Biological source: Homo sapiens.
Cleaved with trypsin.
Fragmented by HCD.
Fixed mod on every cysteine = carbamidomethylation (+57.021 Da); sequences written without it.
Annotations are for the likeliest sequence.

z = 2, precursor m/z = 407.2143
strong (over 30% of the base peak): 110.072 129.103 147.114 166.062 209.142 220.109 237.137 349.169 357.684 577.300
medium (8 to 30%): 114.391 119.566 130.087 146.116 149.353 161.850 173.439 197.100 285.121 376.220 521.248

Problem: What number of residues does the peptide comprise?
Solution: Length: 7 residues.

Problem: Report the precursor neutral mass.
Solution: 812.414 Da, found by subtracting 1.00728 from the m/z and multiplying the difference by 2.

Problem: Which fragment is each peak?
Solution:
* 147.11 = y_1
* 376.22 = y_3
* 577.30 = y_5
* 357.68 = y_6^2
* 237.14 = b_2
* 129.10 = y_1-18
* 130.09 = y_1-17
* 349.17 = y_6-17^2
* 521.25 = b_5-18
* 209.14 = a_2
* 110.07 = H immonium

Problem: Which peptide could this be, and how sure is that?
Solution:
#1 VHNSTQK	95%